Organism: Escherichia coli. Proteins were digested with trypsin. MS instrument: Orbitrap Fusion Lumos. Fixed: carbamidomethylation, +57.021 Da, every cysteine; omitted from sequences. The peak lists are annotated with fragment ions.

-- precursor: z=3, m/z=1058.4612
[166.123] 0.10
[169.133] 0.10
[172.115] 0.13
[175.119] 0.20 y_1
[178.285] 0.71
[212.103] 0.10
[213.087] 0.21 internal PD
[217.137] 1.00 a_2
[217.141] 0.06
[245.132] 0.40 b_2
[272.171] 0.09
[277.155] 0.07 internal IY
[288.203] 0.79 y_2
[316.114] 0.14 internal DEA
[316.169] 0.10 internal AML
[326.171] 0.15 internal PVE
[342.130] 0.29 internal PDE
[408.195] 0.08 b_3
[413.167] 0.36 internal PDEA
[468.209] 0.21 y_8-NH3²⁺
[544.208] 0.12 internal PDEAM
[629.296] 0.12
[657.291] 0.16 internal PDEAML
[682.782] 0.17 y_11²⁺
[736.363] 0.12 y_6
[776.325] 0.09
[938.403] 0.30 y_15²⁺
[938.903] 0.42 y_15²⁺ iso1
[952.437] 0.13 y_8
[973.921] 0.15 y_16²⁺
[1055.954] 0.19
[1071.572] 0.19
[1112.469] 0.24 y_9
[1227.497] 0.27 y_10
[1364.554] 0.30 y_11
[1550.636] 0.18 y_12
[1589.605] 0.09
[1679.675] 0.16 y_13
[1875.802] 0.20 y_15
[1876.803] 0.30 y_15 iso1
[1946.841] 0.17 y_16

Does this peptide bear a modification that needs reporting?
None to report.

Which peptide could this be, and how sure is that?
MIYPDEAMLYAPVEWHDCSEGFEDIR (secure)

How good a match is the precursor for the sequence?
Calculated m/z 1058.4612 implies an error of 0.0 ppm.

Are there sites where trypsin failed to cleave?
No, none.